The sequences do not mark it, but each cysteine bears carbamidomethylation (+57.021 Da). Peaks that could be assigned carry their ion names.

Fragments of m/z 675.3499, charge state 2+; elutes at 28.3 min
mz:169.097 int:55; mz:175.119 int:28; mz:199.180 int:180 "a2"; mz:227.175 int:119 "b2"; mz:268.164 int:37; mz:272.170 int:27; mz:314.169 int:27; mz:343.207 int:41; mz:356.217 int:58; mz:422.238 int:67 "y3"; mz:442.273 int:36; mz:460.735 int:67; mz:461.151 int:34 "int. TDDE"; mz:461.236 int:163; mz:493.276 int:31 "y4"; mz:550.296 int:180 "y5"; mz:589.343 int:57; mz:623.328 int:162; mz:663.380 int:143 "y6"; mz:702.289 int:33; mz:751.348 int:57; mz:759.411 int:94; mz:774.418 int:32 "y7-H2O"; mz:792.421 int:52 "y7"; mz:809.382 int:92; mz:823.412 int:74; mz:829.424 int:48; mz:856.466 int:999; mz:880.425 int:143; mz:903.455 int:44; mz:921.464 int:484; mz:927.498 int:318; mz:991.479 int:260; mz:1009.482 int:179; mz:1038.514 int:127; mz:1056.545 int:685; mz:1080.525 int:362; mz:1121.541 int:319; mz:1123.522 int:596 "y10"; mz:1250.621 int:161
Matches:
  LLTDDEIGAFQK (0.99)
Modified residues: none
Formula: C60H96N14O21
Calculated monoisotopic mass: 1348.6874 Da
Explained intensity: 21%
Bonds covered: 6 of 11
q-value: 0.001
Protein: Isocitrate lyase (PPAR00522_LOCUS6381, A0A7S0YDB3)
Observed mass: 1348.685 Da
Further peaks fit a co-eluting peptide: ILEAPM[+15.9949]SFVAPR, charge 2, m/z 673.86; its peaks: y1 175.12, y2 272.17, y3 343.21, b3 356.22, y4 442.27, y5 589.34, y7 823.41

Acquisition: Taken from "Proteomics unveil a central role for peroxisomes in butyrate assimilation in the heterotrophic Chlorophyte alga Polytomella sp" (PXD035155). Material from Polytomella sp. SAG 198.80 was analysed. Total cell proteins stacked in 12% SDS-PAGE, in-gel trypsin digestion; nanoLC-MS/MS on Ultimate 3000 RSLCnano with C18 column (80 min gradient) and Q Exactive HF; label-free MS1 quantification. Recorded for this sample: strain: SAG 198.80; material: cells; medium: HBP medium with butyrate (1 gC/L); time: exponential growth phase. Proteins were proteolysed with trypsin. Spectra were acquired on Q Exactive HF.